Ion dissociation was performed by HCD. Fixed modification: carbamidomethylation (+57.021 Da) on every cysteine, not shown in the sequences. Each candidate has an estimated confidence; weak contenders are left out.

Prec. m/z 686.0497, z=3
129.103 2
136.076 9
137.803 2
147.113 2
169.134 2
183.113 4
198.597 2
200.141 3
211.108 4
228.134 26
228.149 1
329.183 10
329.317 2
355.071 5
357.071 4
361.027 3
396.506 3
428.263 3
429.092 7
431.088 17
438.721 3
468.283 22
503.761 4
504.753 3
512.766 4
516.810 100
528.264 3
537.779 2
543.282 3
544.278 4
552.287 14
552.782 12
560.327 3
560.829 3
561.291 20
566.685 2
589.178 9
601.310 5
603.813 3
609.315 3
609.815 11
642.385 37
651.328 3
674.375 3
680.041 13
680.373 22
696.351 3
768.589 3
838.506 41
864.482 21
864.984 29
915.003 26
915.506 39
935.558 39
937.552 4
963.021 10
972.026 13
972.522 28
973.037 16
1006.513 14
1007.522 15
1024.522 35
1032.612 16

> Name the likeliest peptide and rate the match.
INTPVHFQSPPPVPGEVLK
Confidence: firm

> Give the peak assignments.
y1-18 = 129.103; y1 = 147.113; a2 = 200.141; b2-17 = 211.108; b2 = 228.134; b3 = 329.183; y9(2+) = 468.283; b9-18(2+) = 503.761; b9(2+) = 512.766; y10(2+) = 516.810; b10-18(2+) = 552.287; b10-17(2+) = 552.782; y11(2+) = 560.327; y11(2+) M+1 = 560.829; b10(2+) = 561.291; b11-17(2+) = 601.310; PVHFQ internal = 609.315; b11(2+) = 609.815; y6 = 642.385; prec-18(3+) = 680.041; prec-17(3+) = 680.373; PVHFQS internal = 696.351; y8 = 838.506; y16(2+) = 864.482; y16(2+) M+1 = 864.984; y17(2+) = 915.003; y17(2+) M+1 = 915.506; y9 = 935.558; y18-18(2+) = 963.021; y18(2+) = 972.026; y18(2+) M+1 = 972.522; b9-18 = 1006.513; b9-18 M+1 = 1007.522; b9 = 1024.522; y10 = 1032.612

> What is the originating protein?
Transcription factor EB (TFEB, P19484), residues 53 to 71.

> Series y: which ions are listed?
y1, y6, y8, y9, y10, y11, y16, y17 and y18.

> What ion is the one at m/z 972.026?
That peak, m/z 972.026, is y18(2+): the last 18 residues (NTPVHFQSPPPVPGEVLK), charge 2+.

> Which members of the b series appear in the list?
b2, b3, b9, b10 and b11.